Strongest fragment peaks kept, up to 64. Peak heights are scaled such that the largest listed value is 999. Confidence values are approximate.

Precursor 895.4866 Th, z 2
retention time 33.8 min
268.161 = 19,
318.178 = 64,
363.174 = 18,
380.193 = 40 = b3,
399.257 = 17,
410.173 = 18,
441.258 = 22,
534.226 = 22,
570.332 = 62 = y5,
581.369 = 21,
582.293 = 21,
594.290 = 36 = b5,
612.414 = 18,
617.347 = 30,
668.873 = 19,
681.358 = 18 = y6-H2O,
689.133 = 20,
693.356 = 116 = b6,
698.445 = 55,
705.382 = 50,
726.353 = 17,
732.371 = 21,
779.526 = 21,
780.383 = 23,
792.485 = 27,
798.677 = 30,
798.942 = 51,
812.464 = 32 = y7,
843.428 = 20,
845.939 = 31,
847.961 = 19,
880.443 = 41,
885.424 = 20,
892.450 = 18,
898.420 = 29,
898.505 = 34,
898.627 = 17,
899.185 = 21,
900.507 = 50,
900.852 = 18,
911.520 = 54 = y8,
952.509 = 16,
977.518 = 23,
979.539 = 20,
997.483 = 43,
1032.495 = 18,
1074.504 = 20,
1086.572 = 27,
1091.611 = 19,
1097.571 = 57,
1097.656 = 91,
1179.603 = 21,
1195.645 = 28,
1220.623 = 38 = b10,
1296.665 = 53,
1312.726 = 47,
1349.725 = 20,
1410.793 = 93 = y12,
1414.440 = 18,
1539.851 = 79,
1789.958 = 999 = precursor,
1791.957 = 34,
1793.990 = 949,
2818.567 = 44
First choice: HLEVDVWVIEPQGLR
Estimated confidence: 90%
Calculated monoisotopic mass: 1788.9523 Da
Precursor mass error: +3.6 ppm
Backbone bonds with an ion: 6 of 14
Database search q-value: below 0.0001
Order not fixed by the main ion series: H1-E3, V4-D5, I9-E10, P11-R15

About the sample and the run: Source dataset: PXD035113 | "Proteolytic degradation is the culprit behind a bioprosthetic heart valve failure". This one is from Homo sapiens. The digesting enzyme was trypsin. The instrument used was maXis.